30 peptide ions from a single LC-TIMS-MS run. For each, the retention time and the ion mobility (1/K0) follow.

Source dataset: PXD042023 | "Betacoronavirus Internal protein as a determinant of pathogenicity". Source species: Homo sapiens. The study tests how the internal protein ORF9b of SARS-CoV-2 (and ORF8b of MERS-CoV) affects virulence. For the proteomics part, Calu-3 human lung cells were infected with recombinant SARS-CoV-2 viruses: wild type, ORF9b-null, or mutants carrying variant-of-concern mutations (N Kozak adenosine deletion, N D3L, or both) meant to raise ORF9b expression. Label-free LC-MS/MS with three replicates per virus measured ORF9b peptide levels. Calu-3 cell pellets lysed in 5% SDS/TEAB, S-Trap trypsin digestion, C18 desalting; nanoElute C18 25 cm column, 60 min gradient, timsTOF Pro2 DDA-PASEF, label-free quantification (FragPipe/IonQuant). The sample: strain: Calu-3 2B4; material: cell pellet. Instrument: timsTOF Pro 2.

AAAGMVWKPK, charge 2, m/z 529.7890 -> 1/K0 0.878, RT 18.3 min
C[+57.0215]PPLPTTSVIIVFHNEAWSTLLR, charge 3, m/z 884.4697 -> 1/K0 1.110, RT 53.4 min
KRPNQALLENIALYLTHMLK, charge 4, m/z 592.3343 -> 1/K0 0.889, RT 51.1 min
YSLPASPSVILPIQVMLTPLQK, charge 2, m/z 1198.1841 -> 1/K0 1.324, RT 57.1 min
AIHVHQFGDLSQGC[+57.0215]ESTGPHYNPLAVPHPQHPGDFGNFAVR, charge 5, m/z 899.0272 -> 1/K0 1.063, RT 38.1 min
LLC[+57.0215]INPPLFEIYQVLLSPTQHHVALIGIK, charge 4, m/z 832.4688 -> 1/K0 1.031, RT 57.0 min
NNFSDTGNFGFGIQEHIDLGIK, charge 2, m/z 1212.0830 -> 1/K0 1.304, RT 46.0 min
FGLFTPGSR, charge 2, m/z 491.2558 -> 1/K0 0.830, RT 35.6 min
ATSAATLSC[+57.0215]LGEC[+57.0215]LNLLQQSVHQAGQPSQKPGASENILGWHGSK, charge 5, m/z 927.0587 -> 1/K0 1.095, RT 46.6 min
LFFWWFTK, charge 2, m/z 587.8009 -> 1/K0 0.883, RT 54.0 min
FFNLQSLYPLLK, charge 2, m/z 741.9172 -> 1/K0 1.020, RT 53.2 min
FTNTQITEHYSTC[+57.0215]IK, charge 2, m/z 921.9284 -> 1/K0 1.154, RT 25.8 min
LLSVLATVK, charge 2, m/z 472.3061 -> 1/K0 0.812, RT 37.0 min
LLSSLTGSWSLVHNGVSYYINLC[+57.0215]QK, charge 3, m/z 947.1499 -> 1/K0 1.184, RT 50.1 min
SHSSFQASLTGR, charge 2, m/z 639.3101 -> 1/K0 0.905, RT 16.7 min
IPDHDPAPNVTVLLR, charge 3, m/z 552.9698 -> 1/K0 0.805, RT 37.7 min
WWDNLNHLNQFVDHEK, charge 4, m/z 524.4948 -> 1/K0 0.817, RT 39.9 min
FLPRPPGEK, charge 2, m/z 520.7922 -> 1/K0 0.847, RT 18.8 min
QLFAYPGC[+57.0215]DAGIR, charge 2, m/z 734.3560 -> 1/K0 1.005, RT 37.6 min
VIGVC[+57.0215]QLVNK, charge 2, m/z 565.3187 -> 1/K0 0.880, RT 31.0 min
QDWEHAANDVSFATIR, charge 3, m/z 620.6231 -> 1/K0 0.898, RT 37.9 min
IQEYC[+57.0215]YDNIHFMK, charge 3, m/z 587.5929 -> 1/K0 0.870, RT 34.1 min
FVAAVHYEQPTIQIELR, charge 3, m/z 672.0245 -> 1/K0 0.869, RT 40.7 min
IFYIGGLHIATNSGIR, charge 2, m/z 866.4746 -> 1/K0 1.182, RT 41.3 min
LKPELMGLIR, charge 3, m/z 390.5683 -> 1/K0 0.726, RT 36.7 min
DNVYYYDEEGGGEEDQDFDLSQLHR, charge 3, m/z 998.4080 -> 1/K0 1.028, RT 40.3 min
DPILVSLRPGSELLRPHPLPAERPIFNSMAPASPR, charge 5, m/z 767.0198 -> 1/K0 1.034, RT 44.3 min
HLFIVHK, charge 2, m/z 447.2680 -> 1/K0 0.787, RT 13.4 min
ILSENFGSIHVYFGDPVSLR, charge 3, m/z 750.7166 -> 1/K0 0.910, RT 47.6 min
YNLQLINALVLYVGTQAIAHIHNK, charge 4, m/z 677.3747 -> 1/K0 0.928, RT 55.9 min